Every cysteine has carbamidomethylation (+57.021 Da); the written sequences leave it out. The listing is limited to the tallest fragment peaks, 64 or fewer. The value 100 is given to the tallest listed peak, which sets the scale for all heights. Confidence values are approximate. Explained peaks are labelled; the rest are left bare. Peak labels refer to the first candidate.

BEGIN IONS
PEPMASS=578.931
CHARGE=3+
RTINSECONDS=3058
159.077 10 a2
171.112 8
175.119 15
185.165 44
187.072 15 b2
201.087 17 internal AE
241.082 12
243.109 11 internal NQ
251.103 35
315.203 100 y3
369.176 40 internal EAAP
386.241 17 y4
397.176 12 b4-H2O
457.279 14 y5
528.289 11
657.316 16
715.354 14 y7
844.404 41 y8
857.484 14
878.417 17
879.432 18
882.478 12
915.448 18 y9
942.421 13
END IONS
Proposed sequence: EGDINQYAEEEAAPAK (90%)
Formula: C73H111N19O30
Cleavages seen: 7 of 15
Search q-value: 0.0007
Protein: Urea transporter (THAPSDRAFT_24250, B8C8U3)
Residues: 678-693
Measured neutral mass: 1733.771 Da

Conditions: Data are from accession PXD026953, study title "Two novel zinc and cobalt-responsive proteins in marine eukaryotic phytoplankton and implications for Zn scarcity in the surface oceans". Experimental condition: organism: Thalassiosira pseudonana; strain: CCMP1335; material: whole cells; treatment: cobalt added (no zinc); time: log phase; medium: EDTA-buffered trace metal seawater medium. The digesting enzyme was trypsin. Instrument = Q Exactive.